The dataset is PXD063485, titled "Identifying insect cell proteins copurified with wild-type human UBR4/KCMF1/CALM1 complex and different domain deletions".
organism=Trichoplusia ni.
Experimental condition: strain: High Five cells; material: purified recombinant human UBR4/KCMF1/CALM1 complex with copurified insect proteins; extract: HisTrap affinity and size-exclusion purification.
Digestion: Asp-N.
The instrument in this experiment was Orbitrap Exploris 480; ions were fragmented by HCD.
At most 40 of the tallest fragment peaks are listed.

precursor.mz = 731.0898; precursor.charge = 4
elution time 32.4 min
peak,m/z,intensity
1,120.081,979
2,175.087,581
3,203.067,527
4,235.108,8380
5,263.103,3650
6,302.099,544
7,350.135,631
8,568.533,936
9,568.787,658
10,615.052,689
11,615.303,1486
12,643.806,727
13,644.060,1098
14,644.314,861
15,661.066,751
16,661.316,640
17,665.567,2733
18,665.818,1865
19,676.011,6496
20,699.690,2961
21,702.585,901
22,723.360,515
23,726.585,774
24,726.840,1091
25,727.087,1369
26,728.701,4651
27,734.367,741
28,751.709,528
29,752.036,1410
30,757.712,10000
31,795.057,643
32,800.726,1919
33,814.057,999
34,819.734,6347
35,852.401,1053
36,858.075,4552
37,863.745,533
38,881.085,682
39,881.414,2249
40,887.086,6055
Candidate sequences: {"DFSDGESSAPNKGGPRSGGNRASVESERA": "strong, 90%"}
Modifications: none
Chemical formula: C116H185N41O48
Calculated mass: 2920.3296 Da
Precursor error: +0.2 ppm
Matched intensity: 81%
Bonds covered: 8 of 28
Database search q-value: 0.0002
From protein: Protein PRRC2C-like (LOC113493000, A0A7E5VE28)
Protein positions: 286-314
Protein's organism: Trichoplusia ni
Neutral mass: 2920.330 Da
Peak identities:
120.08 F immonium
203.07 int. SD
235.11 a2
263.10 b2
302.10 int. DGE
350.14 b3
643.81 y26⁴⁺
644.06 y26⁴⁺ iso1
644.31 y26⁴⁺ iso2
665.57 y27⁴⁺
665.82 y27⁴⁺ iso1
676.01 y20³⁺
699.69 y21³⁺
726.59 prec-H2O⁴⁺
726.84 prec-NH3⁴⁺
727.09 prec-NH3⁴⁺ iso1
728.70 y22³⁺
757.71 y23³⁺
800.73 y24³⁺
819.73 y25³⁺
858.08 y26³⁺
887.09 y27³⁺